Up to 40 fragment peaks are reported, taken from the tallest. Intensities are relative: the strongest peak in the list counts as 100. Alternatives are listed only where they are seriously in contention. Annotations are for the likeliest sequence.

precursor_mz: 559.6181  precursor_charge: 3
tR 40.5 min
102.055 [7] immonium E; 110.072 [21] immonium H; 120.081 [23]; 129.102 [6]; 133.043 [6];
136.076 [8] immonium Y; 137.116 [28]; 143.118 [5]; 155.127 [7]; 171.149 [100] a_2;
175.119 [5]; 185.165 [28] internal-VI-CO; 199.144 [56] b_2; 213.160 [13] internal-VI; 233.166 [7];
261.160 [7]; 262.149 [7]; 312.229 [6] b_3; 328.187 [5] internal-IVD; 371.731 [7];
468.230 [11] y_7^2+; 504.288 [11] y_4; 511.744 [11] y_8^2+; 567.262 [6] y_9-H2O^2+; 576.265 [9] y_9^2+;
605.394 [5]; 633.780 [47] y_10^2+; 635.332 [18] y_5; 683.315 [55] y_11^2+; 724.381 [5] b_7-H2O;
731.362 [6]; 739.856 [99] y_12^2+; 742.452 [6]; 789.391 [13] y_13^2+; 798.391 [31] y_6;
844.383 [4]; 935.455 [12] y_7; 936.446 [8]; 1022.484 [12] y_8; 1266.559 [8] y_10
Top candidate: VVIVDESHYMKSRN (0.99)
Modifications: none
Precursor error: -1.6 ppm
Bond coverage: 10 of 13
Protein: DNA annealing helicase and endonuclease ZRANB3 (ZRANB3, Q5FWF4)
Location: 153-166
Protein's organism: Homo sapiens
Neutral mass: 1675.832 Da

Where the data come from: The material is from Homo sapiens. Sample conditions: strain: Jurkat; extract: K-GG peptide immunoprecipitation; method: SILAC triple labelling (light/medium/heavy), basic reversed-phase fractionation; fraction: basic reversed-phase fraction 6. MS2 fragmentation method: HCD.